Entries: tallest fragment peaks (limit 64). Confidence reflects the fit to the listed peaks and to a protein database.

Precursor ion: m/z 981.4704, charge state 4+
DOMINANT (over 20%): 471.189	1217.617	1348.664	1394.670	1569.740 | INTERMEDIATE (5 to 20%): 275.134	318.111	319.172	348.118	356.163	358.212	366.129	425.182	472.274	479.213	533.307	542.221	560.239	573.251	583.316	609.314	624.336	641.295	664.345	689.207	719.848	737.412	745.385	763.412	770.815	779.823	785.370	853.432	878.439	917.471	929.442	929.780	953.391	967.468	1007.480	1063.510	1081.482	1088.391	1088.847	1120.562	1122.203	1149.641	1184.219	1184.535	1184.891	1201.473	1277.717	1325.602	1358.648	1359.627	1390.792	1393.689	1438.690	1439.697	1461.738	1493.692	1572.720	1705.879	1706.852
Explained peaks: 318.111 -> int MDA | 319.172 -> y3 | 348.118 -> int DSY-H2O | 356.163 -> b3-H2O | 358.212 -> int PFL | 366.129 -> int DSY | 471.189 -> b4-H2O | 479.213 -> int DSYI | 533.307 -> y5 | 542.221 -> b5-H2O | 560.239 -> b5 | 609.314 -> y11(2+) | 641.295 -> b6-H2O | 664.345 -> y6 | 763.412 -> y7 | 853.432 -> y15(2+) | 878.439 -> y8 | 917.471 -> y16(2+) | 929.442 -> y24(3+) | 929.780 -> y24(3+) iso1 | 1007.480 -> y9 | 1088.847 -> y28(3+) | 1120.562 -> y10 | 1217.617 -> y11 | 1348.664 -> y12 | 1393.689 -> y24(2+) | 1461.738 -> y13 | 1705.879 -> y15
Call: ELMDAVDSYIPNPDREEDKPFLMPIEDVMTISGR 0.90
Modified residues: none; Calculated mass: 3921.8475 Da; Intensity explained: 57%

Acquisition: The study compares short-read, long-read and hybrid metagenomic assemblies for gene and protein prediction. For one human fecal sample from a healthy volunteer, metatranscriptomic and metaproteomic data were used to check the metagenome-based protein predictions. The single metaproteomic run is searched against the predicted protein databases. Recorded for this sample: organism: human gut metagenome; material: feces; clinical group: healthy; extract: protein fraction from sequential DNA/RNA/protein extraction, in-gel tryptic digest. Cleavage enzyme: trypsin. MS/MS acquired on Q Exactive HF.